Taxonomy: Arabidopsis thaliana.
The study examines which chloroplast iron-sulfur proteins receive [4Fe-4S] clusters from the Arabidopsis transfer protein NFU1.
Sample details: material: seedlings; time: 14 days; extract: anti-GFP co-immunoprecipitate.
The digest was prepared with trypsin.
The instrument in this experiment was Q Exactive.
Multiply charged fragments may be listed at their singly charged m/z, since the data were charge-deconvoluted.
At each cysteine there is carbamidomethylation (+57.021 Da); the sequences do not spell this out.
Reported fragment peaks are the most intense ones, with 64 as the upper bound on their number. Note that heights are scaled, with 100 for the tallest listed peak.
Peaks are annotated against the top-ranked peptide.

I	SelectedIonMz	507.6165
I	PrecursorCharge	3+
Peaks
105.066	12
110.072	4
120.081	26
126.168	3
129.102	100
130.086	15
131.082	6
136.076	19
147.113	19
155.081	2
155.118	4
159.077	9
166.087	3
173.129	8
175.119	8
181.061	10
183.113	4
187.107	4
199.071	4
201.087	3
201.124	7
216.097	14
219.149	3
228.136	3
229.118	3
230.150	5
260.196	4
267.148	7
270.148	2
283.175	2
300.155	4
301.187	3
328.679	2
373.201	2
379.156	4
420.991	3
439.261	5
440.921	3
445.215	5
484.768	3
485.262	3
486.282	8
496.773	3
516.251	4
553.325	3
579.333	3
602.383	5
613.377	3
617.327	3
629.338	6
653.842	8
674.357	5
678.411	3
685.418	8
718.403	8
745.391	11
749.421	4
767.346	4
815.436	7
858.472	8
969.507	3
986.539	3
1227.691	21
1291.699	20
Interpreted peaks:
ion	m/z
y1	147.113
y2	260.196
y6	602.383
y7	749.421
y8++	439.261
y9++	496.773
y10++	553.325
y12	1291.699
b2	230.150
b3	301.187
y1-H2O	129.102
y1-NH3	130.086
y7-CH4SO	685.418
y12-CH4SO	1227.691
b3-H2O	283.175
prec-CH4SO+++	486.282
Proposed peptides:
#1 TKADIDKM[Oxidation]ATGLIK: 99%
Neutral mass: 1519.828 Da
Stretches of unproven order: T1-K2, A9-L12